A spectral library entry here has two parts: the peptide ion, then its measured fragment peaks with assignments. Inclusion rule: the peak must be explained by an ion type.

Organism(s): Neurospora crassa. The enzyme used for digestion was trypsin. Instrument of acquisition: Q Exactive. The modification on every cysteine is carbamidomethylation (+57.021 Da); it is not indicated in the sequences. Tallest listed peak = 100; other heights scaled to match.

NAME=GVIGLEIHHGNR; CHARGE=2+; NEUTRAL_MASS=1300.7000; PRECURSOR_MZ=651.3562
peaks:
110.072 | 36 = immonium H
129.103 | 79 = a2
143.118 | 13 = int(IG-CO)
157.098 | 26 = b2
171.114 | 27 = int(IG)
175.120 | 48 = y1
270.181 | 17 = b3
299.209 | 20 = a4
300.157 | 22 = int(GLE)
327.204 | 38 = b4
346.184 | 52 = y3
380.193 | 13 = int(EIH)
413.239 | 14 = int(IGLE)
423.208 | 14 = y7-NH3^2+
466.217 | 14 = y4-NH3
483.243 | 100 = y4
516.771 | 30 = y9^2+
573.313 | 29 = y10^2+
620.303 | 98 = y5
733.387 | 59 = y6
862.430 | 68 = y7
975.508 | 27 = y8
1032.537 | 93 = y9
ID confidence: very strong

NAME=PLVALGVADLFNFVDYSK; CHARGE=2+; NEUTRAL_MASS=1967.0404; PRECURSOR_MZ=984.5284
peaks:
120.081 | 12 = immonium F
129.103 | 28 = y1-H2O
130.087 | 8 = y1-NH3
136.076 | 13 = immonium Y
147.113 | 11 = y1
171.114 | 5 = int(VA)
183.150 | 83 = a2
211.145 | 100 = b2
234.146 | 9 = y2
262.120 | 7 = int(FN)
284.198 | 5 = int(LVA)
310.213 | 47 = b3
353.255 | 12 = a4
381.251 | 43 = b4
397.209 | 14 = y3
512.236 | 11 = y4
523.361 | 6 = a6
551.361 | 9 = b6
611.304 | 8 = y5
758.375 | 8 = y6
872.419 | 7 = y7
1019.483 | 7 = y8
1474.731 | 6 = y13
ID confidence: very strong

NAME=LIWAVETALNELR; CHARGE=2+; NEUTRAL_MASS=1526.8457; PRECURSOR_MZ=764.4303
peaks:
143.119 | 5 = int(AV-CO)
159.092 | 100 = immonium W
171.113 | 6 = int(AV)
175.120 | 25 = y1
199.181 | 42 = a2
200.140 | 10 = int(LN-CO)
227.176 | 18 = b2
228.135 | 6 = int(LN)
230.130 | 19 = int(WA-CO)
244.093 | 5 = int(NE)
258.125 | 39 = int(WA)
288.204 | 24 = y2
300.172 | 5 = int(IW)
357.192 | 10 = int(WAV)
371.209 | 12 = int(IWA)
413.255 | 17 = b3
484.293 | 18 = b4
531.291 | 12 = y4
644.376 | 17 = y5
715.412 | 21 = y6
816.460 | 40 = y7
927.495 | 10 = y8-H2O
945.502 | 53 = y8
1044.571 | 42 = y9
1115.607 | 32 = y10
1301.688 | 14 = y11
ID confidence: very strong

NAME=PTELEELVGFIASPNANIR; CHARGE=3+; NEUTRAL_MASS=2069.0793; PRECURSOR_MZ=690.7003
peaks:
120.081 | 100 = immonium F
129.103 | 10 = int(VG-CO)
157.098 | 5 = int(VG)
157.134 | 5 = int(IA-CO)
171.113 | 4 = a2
175.120 | 15 = y1
181.098 | 4 = b2-H2O
185.129 | 6 = int(IA)
199.108 | 5 = b2
243.134 | 5 = int(EL)
310.140 | 7 = b3-H2O
328.151 | 10 = b3
342.694 | 14 = y6^2+
372.178 | 6 = int(ELE)
441.236 | 12 = b4
473.285 | 10 = y4
570.282 | 12 = b5
587.328 | 13 = y5
667.357 | 5 = y6-NH3
681.309 | 5 = b6-H2O
684.381 | 57 = y6
699.320 | 21 = b6
771.413 | 46 = y7
784.412 | 6 = a7
794.396 | 7 = b7-H2O
812.406 | 21 = b7
824.439 | 8 = y8-H2O
842.450 | 70 = y8
911.475 | 5 = b8
955.532 | 12 = y9
968.496 | 15 = b9
1159.626 | 6 = y11
ID confidence: very strong